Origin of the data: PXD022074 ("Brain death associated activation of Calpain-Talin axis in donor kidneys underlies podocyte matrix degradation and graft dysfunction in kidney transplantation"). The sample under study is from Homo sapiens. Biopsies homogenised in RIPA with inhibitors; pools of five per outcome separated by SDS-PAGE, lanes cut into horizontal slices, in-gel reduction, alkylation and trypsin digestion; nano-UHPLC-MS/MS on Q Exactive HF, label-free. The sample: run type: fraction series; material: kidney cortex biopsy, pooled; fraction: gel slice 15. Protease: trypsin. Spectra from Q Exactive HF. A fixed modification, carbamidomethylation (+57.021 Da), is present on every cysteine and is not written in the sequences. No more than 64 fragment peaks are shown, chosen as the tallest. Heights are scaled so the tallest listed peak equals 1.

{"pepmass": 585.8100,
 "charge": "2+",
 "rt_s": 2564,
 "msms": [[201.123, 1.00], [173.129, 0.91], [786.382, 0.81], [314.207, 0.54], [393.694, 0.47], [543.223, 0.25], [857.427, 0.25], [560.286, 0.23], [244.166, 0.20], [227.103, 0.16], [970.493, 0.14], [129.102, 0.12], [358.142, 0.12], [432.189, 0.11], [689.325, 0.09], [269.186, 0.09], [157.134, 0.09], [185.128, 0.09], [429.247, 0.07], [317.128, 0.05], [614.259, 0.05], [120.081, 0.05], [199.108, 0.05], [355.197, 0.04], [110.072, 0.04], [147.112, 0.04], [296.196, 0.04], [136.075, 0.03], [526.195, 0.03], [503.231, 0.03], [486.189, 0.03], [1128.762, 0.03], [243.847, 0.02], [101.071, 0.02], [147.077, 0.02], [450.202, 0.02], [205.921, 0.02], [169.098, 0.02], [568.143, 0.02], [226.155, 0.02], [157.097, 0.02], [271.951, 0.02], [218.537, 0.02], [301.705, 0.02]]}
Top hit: SLLAPEMGQPK
Probability: 90%
Chemical formula: C51H87N13O16S
Precursor mass error: -5.1 ppm
Taxon: Homo sapiens
Annotation: 147.112 y1; 244.166 y2; 429.247 y4; 560.286 y5; 689.325 y6; 786.382 y7; 393.694 y7^2+; 857.427 y8; 970.493 y9; 201.123 b2; 314.207 b3; 129.102 y1-H2O; 226.155 y2-H2O; 355.197 y3-NH3; 296.196 b3-H2O; 173.129 a2; 157.134 internal LA-CO; 169.098 internal AP; 185.128 internal LA; 199.108 internal PE-CO; 227.103 internal PE; 317.128 internal MGQ; 358.142 internal PEM; 543.223 internal PEMGQ; 101.071 imm Q